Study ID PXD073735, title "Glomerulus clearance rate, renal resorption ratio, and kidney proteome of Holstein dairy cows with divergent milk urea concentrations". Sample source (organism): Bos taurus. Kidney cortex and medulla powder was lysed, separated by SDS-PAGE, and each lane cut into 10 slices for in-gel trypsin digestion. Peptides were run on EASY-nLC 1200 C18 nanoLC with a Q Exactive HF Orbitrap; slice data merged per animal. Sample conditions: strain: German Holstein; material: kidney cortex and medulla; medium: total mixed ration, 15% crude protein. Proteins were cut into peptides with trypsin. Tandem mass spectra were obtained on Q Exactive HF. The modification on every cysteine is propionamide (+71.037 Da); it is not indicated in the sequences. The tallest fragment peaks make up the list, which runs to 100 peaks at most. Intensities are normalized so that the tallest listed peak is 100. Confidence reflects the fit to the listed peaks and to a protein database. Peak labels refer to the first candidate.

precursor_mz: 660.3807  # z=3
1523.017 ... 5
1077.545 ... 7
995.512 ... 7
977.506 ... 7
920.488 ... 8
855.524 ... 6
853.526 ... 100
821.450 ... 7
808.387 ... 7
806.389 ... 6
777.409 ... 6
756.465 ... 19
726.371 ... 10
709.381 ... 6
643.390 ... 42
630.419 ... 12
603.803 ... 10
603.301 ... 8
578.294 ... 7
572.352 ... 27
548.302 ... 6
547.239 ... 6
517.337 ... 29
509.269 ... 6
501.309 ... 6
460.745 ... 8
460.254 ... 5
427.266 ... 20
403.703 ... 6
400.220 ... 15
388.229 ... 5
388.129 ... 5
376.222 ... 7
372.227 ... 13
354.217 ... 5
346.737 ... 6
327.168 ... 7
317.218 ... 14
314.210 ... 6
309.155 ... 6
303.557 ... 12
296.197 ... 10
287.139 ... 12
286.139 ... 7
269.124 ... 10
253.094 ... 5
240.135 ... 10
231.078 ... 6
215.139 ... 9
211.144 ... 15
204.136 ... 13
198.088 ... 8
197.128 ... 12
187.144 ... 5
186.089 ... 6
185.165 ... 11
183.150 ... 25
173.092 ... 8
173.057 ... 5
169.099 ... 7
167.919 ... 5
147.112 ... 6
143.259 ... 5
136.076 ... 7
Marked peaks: 169.10 int(PA) | 183.15 int(LP-CO) | 198.09 b3-H2O+ | 211.14 int(LP) | 240.14 int(PAA) | 269.12 b4-H2O+ | 287.14 b4+ | 327.17 int(PAAS) | 372.23 a5+ | 388.23 y3+ | 400.22 b5+ | 427.27 y8++ | 501.31 y4+ | 572.35 y5+ | 643.39 y6+ | 726.37 b9+ | 756.47 y7+ | 821.45 b10-H2O+ | 853.53 y8+ | 995.51 b12-H2O+
Interpretation: AGSALPAASLSSLPLAALNVR
Certainty: 90%
Elemental formula: C87H151N25O27
Calculated monoisotopic mass: 1978.1211 Da
Precursor mass error: -0.4 ppm
Matched intensity: 51%
Bond coverage: 9 of 20
Taxon: Bos taurus
Observed mass: 1978.120 Da
Residues the ladder does not order: A1-A4, P6-S9, L10-L13, N19-R21